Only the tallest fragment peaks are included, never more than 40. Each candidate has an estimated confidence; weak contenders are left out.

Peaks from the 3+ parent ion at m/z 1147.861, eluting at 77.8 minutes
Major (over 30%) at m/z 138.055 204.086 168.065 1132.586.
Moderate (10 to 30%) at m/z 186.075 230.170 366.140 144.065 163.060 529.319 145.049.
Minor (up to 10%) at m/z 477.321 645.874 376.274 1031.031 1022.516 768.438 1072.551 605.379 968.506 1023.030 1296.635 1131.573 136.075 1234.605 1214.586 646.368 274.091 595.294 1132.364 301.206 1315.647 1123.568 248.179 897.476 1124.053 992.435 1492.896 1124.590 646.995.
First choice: [TMT6plex]-ALDN[Glycan:HexNAc2Hex6]SSLYAEYQTK[TMT6plex] as its M+2 isotope
Match confidence: fairly high
Chemical formula: C138[13C]8H233N21[15N]2O70
Matched peaks: imm. Y 136.075 | oxonium HexNAc fragment 138.055 | oxonium HexNAc fragment 144.065 | oxonium HexNAc-2H2O 168.065 | oxonium HexNAc-H2O 186.075 | oxonium HexNAc 204.086 | cleaved tag 230.170 | b1 301.206 | oxonium HexHexNAc 366.140 | y1 376.274 | y2 477.321 | b3 529.319 | y3 605.379 | y4 768.438 | y5 897.476 | y6 968.506 | Y0++ 1031.031 | y7 1131.573 | Y1++ 1132.586

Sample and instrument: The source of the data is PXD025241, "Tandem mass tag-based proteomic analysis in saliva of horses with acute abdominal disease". In terms of species, the sample is from Equus caballus. The sample: material: saliva; mixed conditions: acute abdominal disease and healthy horses with pooled internal standard. Proteins were cut into peptides with trypsin. MS/MS acquired on Q Exactive Plus.